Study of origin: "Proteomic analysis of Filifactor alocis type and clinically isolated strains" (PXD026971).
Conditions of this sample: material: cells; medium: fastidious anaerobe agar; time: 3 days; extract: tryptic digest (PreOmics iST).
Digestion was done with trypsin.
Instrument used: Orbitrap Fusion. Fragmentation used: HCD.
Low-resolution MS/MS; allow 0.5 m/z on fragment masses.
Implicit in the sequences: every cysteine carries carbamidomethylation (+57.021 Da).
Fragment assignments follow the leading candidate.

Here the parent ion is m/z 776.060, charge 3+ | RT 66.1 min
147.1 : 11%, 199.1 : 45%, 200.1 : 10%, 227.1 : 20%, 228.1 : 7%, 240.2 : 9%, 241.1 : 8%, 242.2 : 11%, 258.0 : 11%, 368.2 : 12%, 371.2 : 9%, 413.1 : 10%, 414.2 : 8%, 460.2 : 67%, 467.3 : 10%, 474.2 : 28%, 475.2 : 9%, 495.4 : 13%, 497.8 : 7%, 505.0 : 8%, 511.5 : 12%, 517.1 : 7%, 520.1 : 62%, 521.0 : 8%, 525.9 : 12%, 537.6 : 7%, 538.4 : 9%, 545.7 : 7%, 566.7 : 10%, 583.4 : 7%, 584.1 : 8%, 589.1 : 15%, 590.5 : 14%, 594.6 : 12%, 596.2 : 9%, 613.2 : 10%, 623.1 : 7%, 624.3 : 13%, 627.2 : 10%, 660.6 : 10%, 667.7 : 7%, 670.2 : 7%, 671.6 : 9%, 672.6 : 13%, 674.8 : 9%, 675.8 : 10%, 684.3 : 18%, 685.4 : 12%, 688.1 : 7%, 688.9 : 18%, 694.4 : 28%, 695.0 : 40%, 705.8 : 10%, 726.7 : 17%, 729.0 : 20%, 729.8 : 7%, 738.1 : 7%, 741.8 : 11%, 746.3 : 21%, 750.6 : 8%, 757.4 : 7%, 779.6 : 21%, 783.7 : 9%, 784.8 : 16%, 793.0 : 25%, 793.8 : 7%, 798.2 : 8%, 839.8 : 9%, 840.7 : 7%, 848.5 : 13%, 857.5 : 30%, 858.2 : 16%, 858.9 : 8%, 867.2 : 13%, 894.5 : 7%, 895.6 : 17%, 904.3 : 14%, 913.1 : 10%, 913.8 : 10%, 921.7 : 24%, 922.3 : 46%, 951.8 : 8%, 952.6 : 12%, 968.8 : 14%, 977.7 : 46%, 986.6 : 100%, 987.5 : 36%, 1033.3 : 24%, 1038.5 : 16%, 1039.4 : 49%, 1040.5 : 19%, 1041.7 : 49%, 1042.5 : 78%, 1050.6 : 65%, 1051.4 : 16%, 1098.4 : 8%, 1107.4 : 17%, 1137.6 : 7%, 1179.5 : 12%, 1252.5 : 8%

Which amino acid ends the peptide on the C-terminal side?
Residue: lysine (K).

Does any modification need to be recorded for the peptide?
No modification to report.

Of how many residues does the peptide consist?
Its length is 19 residues.

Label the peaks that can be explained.
y1	147.1
a2	199.1
b2	227.1
b4-NH3	467.3
y9²⁺	525.9
y10²⁺	590.5
b5	613.2
y12²⁺	729.0
y13²⁺	793.0
y14²⁺	857.5
y8	921.7
y15²⁺	922.3
y16-H2O²⁺	977.7
y16²⁺	986.6
y9 or y17²⁺	1050.6
y18²⁺	1107.4
y10	1179.5

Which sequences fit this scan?
LLQEEEQNYEEVYRGSIVK (0.99)

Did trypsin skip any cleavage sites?
1 found, after R14.

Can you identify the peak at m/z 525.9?
The peak at m/z 525.9 belongs to y9²⁺, i.e. the last 9 residues (EVYRGSIVK), charge 2+.

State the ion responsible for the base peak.
m/z 986.6 = y16²⁺; the last 16 residues (EEEQNYEEVYRGSIVK), charge 2+.